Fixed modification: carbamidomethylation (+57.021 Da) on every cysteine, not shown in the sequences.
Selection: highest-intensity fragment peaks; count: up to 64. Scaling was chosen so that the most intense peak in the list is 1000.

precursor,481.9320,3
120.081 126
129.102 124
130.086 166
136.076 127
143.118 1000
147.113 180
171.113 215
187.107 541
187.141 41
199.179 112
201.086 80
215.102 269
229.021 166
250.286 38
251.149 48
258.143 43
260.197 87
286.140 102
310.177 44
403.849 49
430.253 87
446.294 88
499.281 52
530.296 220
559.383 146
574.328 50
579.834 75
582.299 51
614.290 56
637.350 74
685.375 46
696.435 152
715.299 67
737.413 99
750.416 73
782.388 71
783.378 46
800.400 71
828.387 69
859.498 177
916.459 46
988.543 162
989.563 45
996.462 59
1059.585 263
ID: AVDVAEYHLSVIK
ID confidence: 99%
Chemical formula: C66H106N16O20
Calculated monoisotopic mass: 1442.7769 Da
Mass error: -1.9 ppm
Bond coverage: 10 of 12
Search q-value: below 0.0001
From protein: Synaptotagmin-12 (SYT12, Q8IV01)
Neutral mass: 1442.774 Da
Residues the ladder does not order: A1-V2, S10-V11
Labelled peaks:
120.081 126 ?
129.102 124 y1-H2O
130.086 166 y1-NH3
136.076 127 Imm-Y
143.118 1000 a2
147.113 180 y1
171.113 215 b2
187.107 541 int. SV
187.141 41 ?
199.179 112 ?
201.086 80 int. AE
215.102 269 int. VD
229.021 166 ?
250.286 38 ?
251.149 48 int. HL
258.143 43 a3
260.197 87 y2
286.140 102 b3
310.177 44 ?
403.849 49 ?
430.253 87 y7²⁺
446.294 88 y4
499.281 52 ?
530.296 220 y9²⁺
559.383 146 y5
574.328 50 ?
579.834 75 y10²⁺
582.299 51 ?
614.290 56 ?
637.350 74 y11²⁺
685.375 46 ?
696.435 152 y6
715.299 67 ?
737.413 99 ?
750.416 73 ?
782.388 71 ?
783.378 46 ?
800.400 71 ?
828.387 69 ?
859.498 177 y7
916.459 46 ?
988.543 162 y8
989.563 45 ?
996.462 59 ?
1059.585 263 y9

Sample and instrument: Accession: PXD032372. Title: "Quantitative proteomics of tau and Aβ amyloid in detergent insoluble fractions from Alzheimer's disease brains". organism=Homo sapiens. Sample conditions: material: frontal cortex; clinical group: Alzheimer's disease. Digestion of the proteins employed trypsin. The peptide ions were fragmented by HCD; the mass spectrometer was Orbitrap Eclipse.